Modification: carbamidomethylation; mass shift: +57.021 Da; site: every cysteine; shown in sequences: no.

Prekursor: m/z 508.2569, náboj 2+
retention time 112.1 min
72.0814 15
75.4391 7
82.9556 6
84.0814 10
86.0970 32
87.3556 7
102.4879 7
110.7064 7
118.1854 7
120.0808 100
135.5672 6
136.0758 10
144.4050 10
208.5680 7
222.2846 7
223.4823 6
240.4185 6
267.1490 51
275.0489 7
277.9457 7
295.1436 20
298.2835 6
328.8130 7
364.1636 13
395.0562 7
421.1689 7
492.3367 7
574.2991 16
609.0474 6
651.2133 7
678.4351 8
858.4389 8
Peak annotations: y3 +CGK (364.1636); y5 +PL (574.2991); b2 +FF (295.1436); a2 (267.1490); K-NH3 immonium (84.0814); L/I immonium (86.0970); F immonium (120.0808)
Top candidate: FFFPLCGK, probability 90%
PTMs: only the fixed ones; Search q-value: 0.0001; Source protein: thiopurine S-methyltransferase (LOC115578729, A0A671VXK9)

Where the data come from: Organism of origin: Sparus aurata. Sample conditions: material: liver; trial: net handling; time: 45 days. Peptides were generated by digestion with trypsin. Instrument: Q Exactive.